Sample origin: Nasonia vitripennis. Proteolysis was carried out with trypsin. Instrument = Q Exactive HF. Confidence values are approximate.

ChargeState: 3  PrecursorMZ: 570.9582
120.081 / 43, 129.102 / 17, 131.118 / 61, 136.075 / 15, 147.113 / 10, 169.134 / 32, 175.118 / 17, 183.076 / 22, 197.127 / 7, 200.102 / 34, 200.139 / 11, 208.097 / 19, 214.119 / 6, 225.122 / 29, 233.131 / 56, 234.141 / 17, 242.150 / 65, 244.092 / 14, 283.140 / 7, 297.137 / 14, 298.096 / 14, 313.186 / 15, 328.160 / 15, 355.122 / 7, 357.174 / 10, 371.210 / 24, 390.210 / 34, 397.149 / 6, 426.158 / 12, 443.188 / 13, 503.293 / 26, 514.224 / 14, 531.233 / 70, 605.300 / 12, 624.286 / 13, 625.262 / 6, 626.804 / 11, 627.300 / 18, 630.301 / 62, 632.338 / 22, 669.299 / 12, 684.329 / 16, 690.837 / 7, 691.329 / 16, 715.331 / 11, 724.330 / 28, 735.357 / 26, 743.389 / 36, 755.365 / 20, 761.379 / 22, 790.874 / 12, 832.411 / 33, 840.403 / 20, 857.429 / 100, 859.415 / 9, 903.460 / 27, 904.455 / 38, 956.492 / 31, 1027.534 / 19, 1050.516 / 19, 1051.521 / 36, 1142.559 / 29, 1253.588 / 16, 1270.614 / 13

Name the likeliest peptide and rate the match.
LQAQQDAVNLVC(+57.02)HSK [99%]

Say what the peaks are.
y(1)-H2O = 129.102 | y(1) = 147.113 | internal QA = 200.102 | internal VN = 214.119 | b(2)-NH3 = 225.122 | b(2) = 242.150 | internal QD = 244.092 | internal C(+57.02)H = 298.096 | b(3) = 313.186 | internal QAQ = 328.160 | internal AQQD = 443.188 | y(4) = 531.233 | y(11)-H2O++ = 626.804 | y(11)-NH3++ = 627.300 | y(5) = 630.301 | b(6) = 684.329 | y(12)-H2O++ = 690.837 | y(12)-NH3++ = 691.329 | y(13)++ = 735.357 | y(6) = 743.389 | b(7) = 755.365 | y(14)-NH3++ = 790.874 | y(7)-NH3 = 840.403 | y(7) = 857.429 | y(8) = 956.492 | y(9) = 1027.534 | y(10) = 1142.559 | y(11)-NH3 = 1253.588 | y(11) = 1270.614
Probable co-eluting peptide: M(+15.99)LSDGHFAAEEISQR (3+, m/z 569.60): y(1) = 175.118 | y(3) = 390.210 | y(4) = 503.293 | y(5) = 632.338 | y(6) = 761.379 | y(7) = 832.411 | y(9) = 1050.516